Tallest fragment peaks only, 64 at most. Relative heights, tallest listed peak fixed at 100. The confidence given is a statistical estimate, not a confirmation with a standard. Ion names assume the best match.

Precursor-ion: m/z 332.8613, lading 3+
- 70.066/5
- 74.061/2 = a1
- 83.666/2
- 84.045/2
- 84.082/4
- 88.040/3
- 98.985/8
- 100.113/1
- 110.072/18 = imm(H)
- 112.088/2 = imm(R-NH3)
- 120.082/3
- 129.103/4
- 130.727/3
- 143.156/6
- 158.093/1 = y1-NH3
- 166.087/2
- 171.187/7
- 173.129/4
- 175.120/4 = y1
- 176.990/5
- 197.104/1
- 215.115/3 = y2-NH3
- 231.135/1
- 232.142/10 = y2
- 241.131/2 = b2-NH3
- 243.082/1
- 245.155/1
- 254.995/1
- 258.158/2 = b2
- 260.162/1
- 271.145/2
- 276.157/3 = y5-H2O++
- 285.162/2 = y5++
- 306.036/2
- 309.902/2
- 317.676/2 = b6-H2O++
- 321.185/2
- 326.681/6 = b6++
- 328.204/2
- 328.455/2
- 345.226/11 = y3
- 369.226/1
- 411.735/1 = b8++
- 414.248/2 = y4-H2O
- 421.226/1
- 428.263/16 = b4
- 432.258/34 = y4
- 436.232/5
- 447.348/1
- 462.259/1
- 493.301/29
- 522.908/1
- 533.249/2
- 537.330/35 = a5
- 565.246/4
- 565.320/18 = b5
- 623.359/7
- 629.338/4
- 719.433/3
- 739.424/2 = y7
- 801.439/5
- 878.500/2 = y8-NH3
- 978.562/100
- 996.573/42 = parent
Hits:
  TRLGHSIGR | very high
Modified residues: none | Chemical formula: C41H73N17O12 | Calculated mass: 995.5625 Da | Explained intensity: 48% | Backbone bonds with an ion: 6 of 8 | Species: Homo sapiens | Neutral mass: 995.562 Da

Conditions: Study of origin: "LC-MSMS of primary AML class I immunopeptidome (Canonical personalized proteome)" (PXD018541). Sample species: Homo sapiens. Sample conditions: material: xenograft tumor from NSG mouse; clinical group: acute myeloid leukemia; extract: MHC class I peptides. Data were acquired on peptides that had not been treated with a protease. Analysis was carried out on Q Exactive HF.